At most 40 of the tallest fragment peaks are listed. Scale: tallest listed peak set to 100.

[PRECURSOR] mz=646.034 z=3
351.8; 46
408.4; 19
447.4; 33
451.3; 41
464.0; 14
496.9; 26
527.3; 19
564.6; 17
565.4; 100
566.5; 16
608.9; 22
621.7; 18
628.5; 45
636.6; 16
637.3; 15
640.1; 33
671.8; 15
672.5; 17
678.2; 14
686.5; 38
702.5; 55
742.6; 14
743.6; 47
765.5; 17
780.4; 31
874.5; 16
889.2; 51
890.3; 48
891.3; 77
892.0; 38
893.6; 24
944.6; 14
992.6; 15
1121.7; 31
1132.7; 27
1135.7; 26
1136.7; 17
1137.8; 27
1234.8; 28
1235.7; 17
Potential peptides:
1. (tmtpro)-TMENLVELHNK(tmtpro) (confidence 0.99)
Mods: a TMTpro tag on the N-terminus and a TMTpro tag on K11; Elemental formula: C72[13C]14H144N18[15N]4O25S; Calculated monoisotopic mass: 1935.0745 Da; Explained intensity: 55%; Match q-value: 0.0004; Protein match: Tubby-related protein 3 (TULP3, O75386); Residues: 354-364; Measured neutral mass: 1935.080 Da
Matched peaks: y1 451.3; y2 565.4; y3 702.5; y3^2 351.8; y4^2 408.4; y5 944.6; b4 780.4; b5 893.6; b5^2 447.4; b6 992.6; b6^2 496.9; b7 1121.7; b8 1234.8; b9^2 686.5; b10^2 743.6; y5-H2O^2 464.0; b8-H2O^2 608.9; precursor-H2O^3 640.1; y2 iso1 566.5; b8 iso1 1235.7

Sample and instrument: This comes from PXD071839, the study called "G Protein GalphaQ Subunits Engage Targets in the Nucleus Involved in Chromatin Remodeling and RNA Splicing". The analysed material came from Homo sapiens. Conditions of this sample: strain: HEK293A; material: cells; extract: streptavidin pulldown of biotinylated proteins; multiplexed conditions: Galphaq(Q209L)-TurboID, Galphaq(wild type)-TurboID, TurboID-CaaX control. Proteins were digested with trypsin. Data were collected with CID fragmentation on Orbitrap Fusion. Low-resolution MS/MS; allow 0.5 m/z on fragment masses.